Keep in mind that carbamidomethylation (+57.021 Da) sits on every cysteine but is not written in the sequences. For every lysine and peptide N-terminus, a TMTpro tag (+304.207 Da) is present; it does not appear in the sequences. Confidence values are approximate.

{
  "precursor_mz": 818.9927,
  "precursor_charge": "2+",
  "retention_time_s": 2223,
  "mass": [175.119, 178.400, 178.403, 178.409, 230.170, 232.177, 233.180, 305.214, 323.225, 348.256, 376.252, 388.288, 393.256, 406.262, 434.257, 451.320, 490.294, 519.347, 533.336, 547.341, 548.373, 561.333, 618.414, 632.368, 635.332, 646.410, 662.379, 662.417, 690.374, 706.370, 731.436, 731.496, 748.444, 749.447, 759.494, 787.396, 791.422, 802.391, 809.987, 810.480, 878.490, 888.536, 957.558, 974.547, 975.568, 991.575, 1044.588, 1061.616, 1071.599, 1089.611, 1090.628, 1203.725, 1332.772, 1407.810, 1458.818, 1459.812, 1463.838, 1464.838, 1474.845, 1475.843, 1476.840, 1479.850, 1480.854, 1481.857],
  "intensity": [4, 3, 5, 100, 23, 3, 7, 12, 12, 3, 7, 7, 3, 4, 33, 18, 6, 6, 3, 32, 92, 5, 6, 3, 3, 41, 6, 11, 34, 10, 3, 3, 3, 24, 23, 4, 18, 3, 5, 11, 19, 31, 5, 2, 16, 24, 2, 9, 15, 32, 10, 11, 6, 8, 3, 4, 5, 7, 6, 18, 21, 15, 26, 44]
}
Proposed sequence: ELVLESNPK, 0.99
Calculated mass: 1635.9693 Da
Backbone bonds with an ion: 8 of 8
Protein match: DNA repair endonuclease XPF (ERCC4, Q92889)
Protein positions: 372-380
Protein's organism: Homo sapiens
Measured neutral mass: 1635.971 Da
Peak labels:
y1 451.320
y2 548.373
y3 662.417
y4 749.447
y5 878.490
y6 991.575
y8 1203.725
b1 434.257
b2 547.341
b3 646.410
b4 759.494
b5 888.536
b6 975.568
b7 1089.611
y4-H2O 731.436
y6-NH3 974.547
b6-H2O 957.558
b7-H2O 1071.599
a1 406.262
a2 519.347
a3 618.414
a4 731.496
a7 1061.616
p-H2O^2 809.987
p-NH3^2 810.480
tag ion 305.214

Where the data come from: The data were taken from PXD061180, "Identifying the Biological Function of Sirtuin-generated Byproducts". The sample was taken from Homo sapiens. Experimental condition: strain: HCT116; material: cell lysate; extract: soluble fraction after 48-58 °C heat gradient; multiplexed treatments: water control, O-acetyl-ADP-ribose, ADP-ribose, nicotinamide, NAD, AMP (1 mM each). The enzyme used for digestion was trypsin. Spectra from Orbitrap Fusion Lumos, fragmentation method HCD.